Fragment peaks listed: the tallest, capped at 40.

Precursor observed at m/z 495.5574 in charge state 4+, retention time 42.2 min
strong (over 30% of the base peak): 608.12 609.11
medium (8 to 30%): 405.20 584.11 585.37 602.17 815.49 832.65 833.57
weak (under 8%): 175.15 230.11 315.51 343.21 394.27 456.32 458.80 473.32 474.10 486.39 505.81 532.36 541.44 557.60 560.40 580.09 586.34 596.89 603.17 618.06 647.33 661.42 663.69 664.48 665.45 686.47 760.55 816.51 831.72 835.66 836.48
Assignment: (+229.16)-AK(+229.16)EEGSWK(+229.16)K(+229.16) 0.90
PTMs: a TMT 6/10/11-plex tag on the N-terminus, a TMT 6/10/11-plex tag on K2, a TMT 6/10/11-plex tag on K8 and a TMT 6/10/11-plex tag on K9 | Formula: C79[13C]16H155N17[15N]4O23 | Precursor mass error: -0.9 ppm | Explained intensity: 5% | Backbone bonds with an ion: 3 of 8 | Protein: Sodium/potassium-transporting ATPase subunit beta-1 (ATP1B1, P05026) | Measured neutral mass: 1978.200 Da | Order not fixed by the main ion series: A1-K2, G5-K9
Peaks accounted for: b4²⁺ 458.80; y5²⁺ 532.36; y6²⁺ 596.89; y7²⁺ 661.42

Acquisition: Sample origin: Homo sapiens. Sample conditions: fraction: 18. Protease for the digest: trypsin. Peptides were fragmented with CID and the spectra were recorded on Orbitrap Fusion Lumos. MS2 resolution: low (0.5 m/z tolerance).